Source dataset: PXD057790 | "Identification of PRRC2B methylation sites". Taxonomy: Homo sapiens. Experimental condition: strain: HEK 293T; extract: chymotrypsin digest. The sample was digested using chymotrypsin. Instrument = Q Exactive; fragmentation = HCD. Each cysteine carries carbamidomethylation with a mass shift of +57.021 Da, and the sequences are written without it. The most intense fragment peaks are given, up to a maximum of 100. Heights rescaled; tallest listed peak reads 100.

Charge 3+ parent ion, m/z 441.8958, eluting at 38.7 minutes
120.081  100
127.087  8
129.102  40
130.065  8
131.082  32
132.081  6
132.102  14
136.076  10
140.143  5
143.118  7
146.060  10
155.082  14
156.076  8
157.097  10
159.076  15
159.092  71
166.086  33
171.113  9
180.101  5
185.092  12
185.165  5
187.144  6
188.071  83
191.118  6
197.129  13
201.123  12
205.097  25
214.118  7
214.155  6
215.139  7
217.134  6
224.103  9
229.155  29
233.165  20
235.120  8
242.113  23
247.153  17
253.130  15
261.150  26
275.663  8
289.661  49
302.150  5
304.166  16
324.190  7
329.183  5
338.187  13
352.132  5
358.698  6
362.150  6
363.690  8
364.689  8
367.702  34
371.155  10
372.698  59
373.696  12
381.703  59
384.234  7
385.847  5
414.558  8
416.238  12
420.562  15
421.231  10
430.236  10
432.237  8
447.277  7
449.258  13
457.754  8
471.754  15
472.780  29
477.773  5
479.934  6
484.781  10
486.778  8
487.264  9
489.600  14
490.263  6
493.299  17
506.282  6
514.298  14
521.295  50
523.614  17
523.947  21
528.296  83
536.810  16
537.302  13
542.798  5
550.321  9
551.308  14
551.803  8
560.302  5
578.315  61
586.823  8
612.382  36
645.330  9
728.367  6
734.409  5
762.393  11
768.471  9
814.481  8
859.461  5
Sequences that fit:
1. SASRDKTIIM(+15.99)W: 0.90
Mods: oxidation on M10; Precursor error: +0.2 ppm; Cleavages seen: 6 of 10; From protein: Small ribosomal subunit protein RACK1 (RACK1, P63244); Location: 33-43; Taxon: Homo sapiens
Fragment matches: y1+ (205.097), y2+ (352.132), b2+ (159.076), b6+ (645.330), b7++ (373.696), b8+ (859.461), b8++ (430.236), b9++ (486.778), b10++ (560.302), y4-CH4SO+ (514.298), b7-H2O+ (728.367), b7-H2O++ (364.689), b8-H2O++ (421.231), b9-H2O++ (477.773), a2+ (131.082), prec-CH4SO+++ (420.562), immonium W (159.092)